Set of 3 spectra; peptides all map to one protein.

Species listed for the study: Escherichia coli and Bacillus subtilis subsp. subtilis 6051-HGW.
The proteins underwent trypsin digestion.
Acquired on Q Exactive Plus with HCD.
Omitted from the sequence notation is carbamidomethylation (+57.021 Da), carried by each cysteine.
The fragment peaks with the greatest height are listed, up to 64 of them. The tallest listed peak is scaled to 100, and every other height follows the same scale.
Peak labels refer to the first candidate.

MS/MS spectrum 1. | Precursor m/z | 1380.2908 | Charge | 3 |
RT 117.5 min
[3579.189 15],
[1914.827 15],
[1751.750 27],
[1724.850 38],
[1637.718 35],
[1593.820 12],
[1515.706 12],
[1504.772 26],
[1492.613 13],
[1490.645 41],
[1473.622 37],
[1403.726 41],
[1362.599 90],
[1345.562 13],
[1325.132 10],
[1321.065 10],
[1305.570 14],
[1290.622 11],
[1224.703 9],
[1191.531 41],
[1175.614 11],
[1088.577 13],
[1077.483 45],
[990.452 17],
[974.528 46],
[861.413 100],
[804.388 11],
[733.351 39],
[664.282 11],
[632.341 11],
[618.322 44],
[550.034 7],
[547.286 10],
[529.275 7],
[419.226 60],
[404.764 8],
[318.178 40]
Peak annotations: {"419.226": "y4", "547.286": "y5 +Q", "618.322": "y6 +A", "733.351": "y7 +D", "804.388": "y8 +A", "861.413": "y9 +G", "990.452": "y10 +E", "1077.483": "y11 +S", "1191.531": "y12 +N", "1305.570": "y13 +N", "1362.599": "y14 +G", "1490.645": "y15 +Q", "1637.718": "y16 +F", "1751.750": "y17 +N", "1914.827": "y18 +Y", "318.178": "b3 +LGF", "632.341": "b6 +KGE", "974.528": "b9 +TQI", "1088.577": "b10 +N", "1175.614": "b11 +S", "1290.622": "b12 +D", "1403.726": "b13 +L", "1504.772": "b14 +T", "1724.850": "b16 +GY", "1325.132": "b23++", "529.275": "y5-H2O", "1345.562": "y14-NH3", "1473.622": "y15-NH3"}
Sequence: LGFKGETQINSDLTGYGQWEYNFQGNNSEGADAQTGNK - 99%

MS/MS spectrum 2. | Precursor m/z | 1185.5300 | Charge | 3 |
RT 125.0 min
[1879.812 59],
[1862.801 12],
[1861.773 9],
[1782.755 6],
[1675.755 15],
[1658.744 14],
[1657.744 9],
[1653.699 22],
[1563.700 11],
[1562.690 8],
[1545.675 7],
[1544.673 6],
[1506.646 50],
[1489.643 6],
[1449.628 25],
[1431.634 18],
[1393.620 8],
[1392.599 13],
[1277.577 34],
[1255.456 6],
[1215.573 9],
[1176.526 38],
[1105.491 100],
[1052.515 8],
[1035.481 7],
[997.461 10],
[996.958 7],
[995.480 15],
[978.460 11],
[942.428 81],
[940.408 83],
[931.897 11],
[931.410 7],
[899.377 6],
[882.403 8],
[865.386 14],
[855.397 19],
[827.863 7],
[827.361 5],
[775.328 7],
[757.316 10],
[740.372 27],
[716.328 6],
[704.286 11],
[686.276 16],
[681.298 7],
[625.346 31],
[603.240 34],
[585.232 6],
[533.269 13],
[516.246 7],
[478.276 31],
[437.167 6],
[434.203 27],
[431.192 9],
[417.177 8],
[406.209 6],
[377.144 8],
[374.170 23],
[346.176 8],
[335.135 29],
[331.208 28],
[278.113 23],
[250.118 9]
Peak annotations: {"331.208": "y3 +VGR", "478.276": "y4 +F", "625.346": "y5 +F", "740.372": "y6 +D", "855.397": "y7 +D", "942.428": "y8 +S", "1105.491": "y9 +Y", "1176.526": "y10 +A", "1277.577": "y11 +T", "1392.599": "y12 +D", "1449.628": "y13 +G", "1506.646": "y14 +G", "1653.699": "y15 +F", "827.361": "y15++", "1782.755": "y16 +E", "1879.812": "y17 +P", "940.408": "y17++", "996.958": "y18++ +L", "278.113": "b2 +NY", "335.135": "b3 +G", "434.203": "b4 +V", "533.269": "b5 +V", "882.403": "b8 +YDA", "995.480": "b9 +L", "1215.573": "b11 +GY", "1431.634": "b13 +TD", "1562.690": "b14 +M", "1675.755": "b15 +L", "931.410": "y17-H2O++", "931.897": "y17-NH3++", "417.177": "b4-NH3", "516.246": "b5-NH3", "978.460": "b9-NH3", "1035.481": "b10-NH3", "1544.673": "b14-H2O", "1657.744": "b15-H2O", "1658.744": "b15-NH3", "250.118": "a2", "406.209": "a4", "374.170": "internal PEF", "377.144": "internal FGGD", "431.192": "internal PEFG", "437.167": "internal GYTD", "603.240": "internal PEFGGD", "827.863": "y15++ isotope", "997.461": "y18++ isotope", "1545.675": "b14-H2O isotope", "1563.700": "b14 isotope"}
Sequence: NYGVVYDALGYTDMLPEFGGDTAYSDDFFVGR - 99%

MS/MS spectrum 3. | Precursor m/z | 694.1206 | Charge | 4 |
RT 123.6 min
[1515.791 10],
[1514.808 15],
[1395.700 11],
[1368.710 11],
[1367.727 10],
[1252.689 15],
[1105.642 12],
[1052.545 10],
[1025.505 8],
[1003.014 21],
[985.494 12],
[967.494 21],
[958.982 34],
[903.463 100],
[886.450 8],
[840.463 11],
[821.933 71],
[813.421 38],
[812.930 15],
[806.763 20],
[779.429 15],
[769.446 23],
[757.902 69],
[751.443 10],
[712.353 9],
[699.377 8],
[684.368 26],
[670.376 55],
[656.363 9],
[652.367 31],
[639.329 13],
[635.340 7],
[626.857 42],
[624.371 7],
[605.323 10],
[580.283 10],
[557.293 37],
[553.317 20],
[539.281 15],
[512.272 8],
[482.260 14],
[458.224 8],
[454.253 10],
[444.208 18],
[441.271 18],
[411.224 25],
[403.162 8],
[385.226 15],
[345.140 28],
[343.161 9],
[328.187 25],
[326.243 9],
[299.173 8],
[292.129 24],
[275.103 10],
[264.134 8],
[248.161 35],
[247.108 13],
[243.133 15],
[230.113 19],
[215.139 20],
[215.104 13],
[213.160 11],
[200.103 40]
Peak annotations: {"248.161": "y2 +TK", "411.224": "y3 +Y", "482.260": "y4 +A", "779.429": "y7 +PSI", "1105.642": "y10 +GLR", "553.317": "y10++", "626.857": "y11++ +F", "1367.727": "y12 +D", "684.368": "y12++", "1514.808": "y13 +F", "757.902": "y13++", "821.933": "y14++ +Q", "903.463": "y15++ +Y", "967.494": "y16++ +Q", "1003.014": "y17++ +A", "1052.545": "y18++ +V", "230.113": "b2 +TQ", "345.140": "b3 +D", "444.208": "b4 +V", "557.293": "b5 +L", "670.376": "b6 +L", "769.446": "b7 +V", "812.930": "y14-H2O++", "813.421": "y14-NH3++", "958.982": "y16-NH3++", "539.281": "b5-H2O", "652.367": "b6-H2O", "200.103": "internal AQ", "213.160": "internal VL", "215.104": "internal DV", "264.134": "internal QY-CO", "292.129": "internal QY", "299.173": "internal VAQ", "326.243": "internal VLL", "328.187": "internal DVL", "343.161": "internal QDV", "441.271": "internal DVLL"}
Sequence: TQDVLLVAQYQFDFGLRPSIAYTK - 99%

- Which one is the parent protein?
  Outer membrane porin F (ompF, P02931, Escherichia coli).

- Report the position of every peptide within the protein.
  LGFKGETQINSDLTGYGQWEYNFQGNNSEGADAQTGNK (65-102), NYGVVYDALGYTDMLPEFGGDTAYSDDFFVGR (123-154), TQDVLLVAQYQFDFGLRPSIAYTK (276-299).

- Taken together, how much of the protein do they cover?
  94 of 362 residues; coverage 26%.